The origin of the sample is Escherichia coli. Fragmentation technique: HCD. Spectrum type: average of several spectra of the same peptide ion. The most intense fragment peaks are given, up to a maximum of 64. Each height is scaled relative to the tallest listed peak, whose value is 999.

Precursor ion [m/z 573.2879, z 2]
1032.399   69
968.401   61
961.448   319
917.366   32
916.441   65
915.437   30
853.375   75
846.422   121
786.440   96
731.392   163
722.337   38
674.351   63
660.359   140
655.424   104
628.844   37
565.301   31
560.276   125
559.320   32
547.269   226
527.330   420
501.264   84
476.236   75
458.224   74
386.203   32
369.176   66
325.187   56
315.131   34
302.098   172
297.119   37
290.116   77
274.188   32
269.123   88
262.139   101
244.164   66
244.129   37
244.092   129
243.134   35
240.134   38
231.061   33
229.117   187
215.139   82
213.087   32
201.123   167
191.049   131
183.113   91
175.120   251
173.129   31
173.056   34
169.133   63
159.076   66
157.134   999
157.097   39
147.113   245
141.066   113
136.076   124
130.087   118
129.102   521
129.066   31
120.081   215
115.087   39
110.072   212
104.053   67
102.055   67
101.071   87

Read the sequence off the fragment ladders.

The precursor sits at m/z 573.2879 with charge 2+, so the neutral mass is 1144.561 Da.

With water plus a proton (19.018) as the starting point, the y ladder from the C-terminus reads:
y1 147.113: +128.095 = K
y2 262.139: +115.026 = D
y4 476.236: +214.097 = possibly D + V
y5 547.269: +71.033 = A
y6 660.359: +113.090 = L/I
y7 731.392: +71.033 = A
y8 846.422: +115.030 = D
y9 961.448: +115.026 = D
Step from the last y ion to MH+: 184.12 = possibly A + L/I

That gives (184.12 Da)DDALA(214.097 Da)DK; these steps do not settle the rest. Mass does not tell L from I, so L stands for either.

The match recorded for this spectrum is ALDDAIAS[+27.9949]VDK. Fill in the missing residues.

- AL: calculated 184.121, observed 184.12
- S[+27.9949]V: calculated 214.095, observed 214.097
The peptide's calculated mass is 1144.561 Da.

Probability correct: 0.99
Identified fragments:
129.102 → y1-H2O
130.087 → y1-NH3
147.113 → y1
157.134 → a2
244.129 → y2-H2O
262.139 → y2
302.098 → int DDA
458.224 → y4-H2O
476.236 → y4
547.269 → y5
660.359 → y6
731.392 → y7
846.422 → y8
961.448 → y9